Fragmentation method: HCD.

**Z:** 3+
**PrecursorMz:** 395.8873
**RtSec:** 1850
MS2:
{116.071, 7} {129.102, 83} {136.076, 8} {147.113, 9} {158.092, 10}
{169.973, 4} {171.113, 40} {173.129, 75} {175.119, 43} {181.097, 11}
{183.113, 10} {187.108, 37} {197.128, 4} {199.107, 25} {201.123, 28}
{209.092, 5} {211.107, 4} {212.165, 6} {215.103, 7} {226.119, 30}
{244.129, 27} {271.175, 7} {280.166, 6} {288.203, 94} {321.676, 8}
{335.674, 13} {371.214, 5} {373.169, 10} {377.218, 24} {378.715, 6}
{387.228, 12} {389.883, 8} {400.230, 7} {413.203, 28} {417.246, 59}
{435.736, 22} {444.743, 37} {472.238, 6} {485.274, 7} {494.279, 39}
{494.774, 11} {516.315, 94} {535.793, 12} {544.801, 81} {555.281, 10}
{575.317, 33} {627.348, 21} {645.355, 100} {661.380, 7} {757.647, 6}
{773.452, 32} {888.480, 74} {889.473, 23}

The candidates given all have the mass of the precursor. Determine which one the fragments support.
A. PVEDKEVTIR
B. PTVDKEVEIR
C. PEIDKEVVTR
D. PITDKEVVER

B: PTVDKEVEIR.

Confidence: almost certain
Peak identities: 175.119 (y1 +R); 288.203 (y2 +I); 417.246 (y3 +E); 516.315 (y4 +V); 645.355 (y5 +E); 773.452 (y6 +K); 387.228 (y6^2); 888.480 (y7 +D); 444.743 (y7^2); 494.279 (y8^2 +V); 544.801 (y9^2 +T); 199.107 (b2 +PT); 413.203 (b4 +VD); 335.674 (b6^2 +KE); 158.092 (y1-NH3); 271.175 (y2-NH3); 627.348 (y5-H2O); 378.715 (y6-NH3^2); 435.736 (y7-H2O^2); 485.274 (y8-H2O^2); 535.793 (y9-H2O^2); 181.097 (b2-H2O); 280.166 (b3-H2O); 171.113 (a2); 389.883 (prec-H2O^3); 173.129 (int. TV-CO); 183.113 (int. TV-H2O); 187.108 (int. VD-CO); 201.123 (int. TV); 215.103 (int. VD); 244.129 (int. DK); 373.169 (int. DKE); 472.238 (int. VDKE)